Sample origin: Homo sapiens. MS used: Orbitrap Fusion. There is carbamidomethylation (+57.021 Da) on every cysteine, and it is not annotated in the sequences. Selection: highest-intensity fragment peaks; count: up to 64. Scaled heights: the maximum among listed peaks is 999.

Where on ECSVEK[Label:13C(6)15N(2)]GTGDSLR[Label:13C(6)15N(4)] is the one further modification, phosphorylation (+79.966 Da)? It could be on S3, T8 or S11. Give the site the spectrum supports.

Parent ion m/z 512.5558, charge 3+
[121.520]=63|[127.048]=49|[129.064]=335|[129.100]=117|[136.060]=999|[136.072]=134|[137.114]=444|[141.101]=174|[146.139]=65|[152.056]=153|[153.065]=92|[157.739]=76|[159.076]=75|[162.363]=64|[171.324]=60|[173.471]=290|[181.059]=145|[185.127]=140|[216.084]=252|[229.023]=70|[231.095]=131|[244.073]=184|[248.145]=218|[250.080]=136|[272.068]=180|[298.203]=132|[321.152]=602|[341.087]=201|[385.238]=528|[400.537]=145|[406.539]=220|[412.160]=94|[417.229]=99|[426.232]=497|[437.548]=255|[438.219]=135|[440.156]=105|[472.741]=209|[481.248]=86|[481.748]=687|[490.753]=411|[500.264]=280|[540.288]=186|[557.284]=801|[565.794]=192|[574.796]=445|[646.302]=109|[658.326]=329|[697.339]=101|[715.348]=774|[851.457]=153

It is S3, and not T8, that fits y8++ at 426.232, y9++ at 490.753 and y7 at 715.348. The ion evidence from y3 at 385.238, y5 at 557.284 and y7 at 715.348 matches a modified S3 and not a modification on S11. The answer is S3, corresponding to ECS[Phospho]VEK[Label:13C(6)15N(2)]GTGDSLR[Label:13C(6)15N(4)].

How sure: 0.99
What each peak is: y1 +R[Label:13C(6)15N(4)] 185.127, y2 +L 298.203, y3 +S 385.238, y4 +D 500.264, y5 +G 557.284, y6 +T 658.326, y7 +G 715.348, y8 +K[Label:13C(6)15N(2)] 851.457, y8++ 426.232, y9++ +E 490.753, y10++ +V 540.288, y6-NH3++ 321.152, y7-H2O 697.339, y8-H2O++ 417.229, y9-H2O++ 481.748, y11-H3PO4++ 574.796, b2-H2O 272.068, GT internal 159.076